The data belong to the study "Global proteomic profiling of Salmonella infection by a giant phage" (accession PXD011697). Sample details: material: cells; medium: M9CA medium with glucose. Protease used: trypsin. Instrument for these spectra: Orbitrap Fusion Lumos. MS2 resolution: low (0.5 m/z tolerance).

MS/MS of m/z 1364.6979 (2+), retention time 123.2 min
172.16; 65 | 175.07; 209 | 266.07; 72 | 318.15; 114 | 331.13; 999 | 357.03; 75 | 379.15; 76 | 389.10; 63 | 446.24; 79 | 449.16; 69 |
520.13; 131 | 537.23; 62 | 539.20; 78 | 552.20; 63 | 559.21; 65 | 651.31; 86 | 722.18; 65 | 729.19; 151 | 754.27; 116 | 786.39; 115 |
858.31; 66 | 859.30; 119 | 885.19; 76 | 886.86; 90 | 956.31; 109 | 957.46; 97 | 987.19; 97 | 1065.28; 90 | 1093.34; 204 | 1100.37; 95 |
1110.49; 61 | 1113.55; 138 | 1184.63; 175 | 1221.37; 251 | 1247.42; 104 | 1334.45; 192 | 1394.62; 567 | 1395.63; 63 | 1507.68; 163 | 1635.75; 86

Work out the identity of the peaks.
175.07 y1, 331.13 y3, 389.10 b4, 446.24 y4, 552.20 b5, 559.21 y5, 729.19 y7, 754.27 b7, 858.31 y8, 885.19 b8, 886.86 y17 2+ or b17 2+, 956.31 b9, 957.46 y9, 1065.28 a10, 1093.34 b10, 1113.55 y11, 1184.63 y12, 1221.37 b11, 1247.42 y24 2+, 1334.45 b12, 1394.62 y14, 1395.63 y14 isotope, 1507.68 y15, 1635.75 y16

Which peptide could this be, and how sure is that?
FSPGYMAMAHQLPIAGVVEAVIDGVR [99%]

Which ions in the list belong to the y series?
y1, y3, y4, y5, y7, y8, y9, y11, y12, y14, y15, y16 and y24.

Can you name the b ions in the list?
b4, b5, b7, b8, b9, b10, b11 and b12.

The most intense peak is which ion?
The signal at m/z 331.13 is annotated y3: the last 3 residues (GVR), charge 1+.

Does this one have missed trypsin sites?
No, none.